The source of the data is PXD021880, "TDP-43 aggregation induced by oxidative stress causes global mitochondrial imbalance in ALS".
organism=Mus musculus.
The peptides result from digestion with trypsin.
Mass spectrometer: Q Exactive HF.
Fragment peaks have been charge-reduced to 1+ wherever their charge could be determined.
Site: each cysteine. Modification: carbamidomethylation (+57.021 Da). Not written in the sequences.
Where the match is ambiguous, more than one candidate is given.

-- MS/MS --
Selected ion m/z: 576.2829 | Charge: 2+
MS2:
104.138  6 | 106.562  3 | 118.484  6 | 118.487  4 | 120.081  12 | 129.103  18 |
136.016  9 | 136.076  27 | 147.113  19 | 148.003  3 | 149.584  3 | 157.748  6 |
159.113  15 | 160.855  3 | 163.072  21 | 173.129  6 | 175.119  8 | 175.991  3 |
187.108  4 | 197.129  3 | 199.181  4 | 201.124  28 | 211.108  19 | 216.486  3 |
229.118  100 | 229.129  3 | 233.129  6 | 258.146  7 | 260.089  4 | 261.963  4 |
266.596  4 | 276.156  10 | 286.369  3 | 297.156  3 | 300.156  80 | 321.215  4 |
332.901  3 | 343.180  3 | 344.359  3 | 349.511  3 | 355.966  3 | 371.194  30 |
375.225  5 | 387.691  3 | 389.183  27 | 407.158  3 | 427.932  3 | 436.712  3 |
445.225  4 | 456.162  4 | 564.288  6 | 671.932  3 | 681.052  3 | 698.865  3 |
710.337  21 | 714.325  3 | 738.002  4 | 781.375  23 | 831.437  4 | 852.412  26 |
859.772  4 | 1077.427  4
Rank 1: [+27.9949]-SLAAAGYDVEK
How sure: 90%
Mods: formylation on the N-terminus | Elemental formula: C50H78N12O19 | Error: +0.5 ppm | Explained intensity: 63% | Backbone bonds with an ion: 7 of 10 | Organism: Mus musculus | Neutral mass: 1150.551 Da | Residues whose order the peaks leave open: S1-L2, G6-D8
Annotation: b(2)+ = 229.118, b(3)+ = 300.156, b(4)+ = 371.194, a(2)+ = 201.124, immonium Y = 136.076, y(8)+ = 852.412, y(7)+ = 781.375, y(6)+ = 710.337, b(2)-H2O+ = 211.108, y(1)+ = 147.113, y(1)-H2O+ = 129.103, y(2)+ = 276.156, y(2)-H2O+ = 258.146, y(3)+ = 375.225, internal AGYD = 407.158